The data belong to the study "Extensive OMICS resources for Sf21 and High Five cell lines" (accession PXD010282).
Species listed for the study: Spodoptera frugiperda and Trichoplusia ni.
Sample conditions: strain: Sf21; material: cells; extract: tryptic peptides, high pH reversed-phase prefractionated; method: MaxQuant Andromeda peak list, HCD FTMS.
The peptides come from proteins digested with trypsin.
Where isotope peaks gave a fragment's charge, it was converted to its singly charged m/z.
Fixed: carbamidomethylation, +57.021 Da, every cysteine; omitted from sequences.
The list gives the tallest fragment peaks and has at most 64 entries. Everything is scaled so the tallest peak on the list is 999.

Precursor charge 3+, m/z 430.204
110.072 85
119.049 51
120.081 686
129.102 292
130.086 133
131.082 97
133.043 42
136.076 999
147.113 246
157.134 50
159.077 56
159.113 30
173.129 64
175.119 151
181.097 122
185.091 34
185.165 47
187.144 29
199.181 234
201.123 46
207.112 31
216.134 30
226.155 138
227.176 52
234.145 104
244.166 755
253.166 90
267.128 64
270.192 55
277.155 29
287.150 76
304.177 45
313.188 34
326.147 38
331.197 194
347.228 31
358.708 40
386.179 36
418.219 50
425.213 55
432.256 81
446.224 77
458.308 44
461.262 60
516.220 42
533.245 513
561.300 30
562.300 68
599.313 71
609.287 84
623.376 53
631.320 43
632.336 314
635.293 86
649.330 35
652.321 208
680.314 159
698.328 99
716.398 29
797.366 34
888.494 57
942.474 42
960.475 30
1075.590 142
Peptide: FRNDFYSDPK
P(correct): 0.98
Residues the ladder does not order: F1-R2, S7-D8
Peaks accounted for:
120.081  imm. F
129.102  y(1)-H2O
130.086  y(1)-NH3
136.076  imm. Y
147.113  y(1)
226.155  y(2)-H2O
244.166  y(2)
267.128  b(4) 2+
287.150  b(2)-NH3
304.177  b(2)
386.179  int. RND
418.219  b(3)
446.224  y(4)
516.220  b(4)-NH3
533.245  b(4)
609.287  y(5)
652.321  a(5)
680.314  b(5)